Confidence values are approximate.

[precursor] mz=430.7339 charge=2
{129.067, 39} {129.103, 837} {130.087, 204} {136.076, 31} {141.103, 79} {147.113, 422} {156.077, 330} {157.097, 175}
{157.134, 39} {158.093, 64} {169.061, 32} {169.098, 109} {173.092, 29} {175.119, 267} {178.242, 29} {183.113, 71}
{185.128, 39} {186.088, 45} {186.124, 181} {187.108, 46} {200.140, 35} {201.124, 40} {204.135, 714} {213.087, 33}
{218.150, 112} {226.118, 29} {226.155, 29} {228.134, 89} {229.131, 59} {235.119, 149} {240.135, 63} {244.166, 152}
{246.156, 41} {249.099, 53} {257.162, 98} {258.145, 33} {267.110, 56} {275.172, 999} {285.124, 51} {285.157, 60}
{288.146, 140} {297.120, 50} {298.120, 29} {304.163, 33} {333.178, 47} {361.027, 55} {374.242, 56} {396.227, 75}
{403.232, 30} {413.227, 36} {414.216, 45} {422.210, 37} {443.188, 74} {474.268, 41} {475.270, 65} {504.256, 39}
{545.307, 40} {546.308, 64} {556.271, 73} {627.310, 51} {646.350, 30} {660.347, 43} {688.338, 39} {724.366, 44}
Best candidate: QKEWAAK, probability 90%
PTMs: none
Calculated mass: 859.4552 Da
Share of listed intensity explained: 26%
Backbone bonds with an ion: 4 of 6
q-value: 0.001
Residues whose order the peaks leave open: Q1-K2, W4-A5
Annotation: [(129.103, "y1-H2O"), (130.087, "y1-NH3"), (147.113, "y1"), (200.140, "y2-H2O"), (201.124, "y2-NH3"), (218.150, "y2"), (240.135, "b2-NH3"), (257.162, "b2"), (475.270, "y4")]

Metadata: The sample comes from Moorella thermoacetica ATCC 39073. Sample conditions: strain: ATCC 39073. Proteins were proteolysed with trypsin. The spectra come from Orbitrap Fusion Lumos, and fragmentation was by HCD.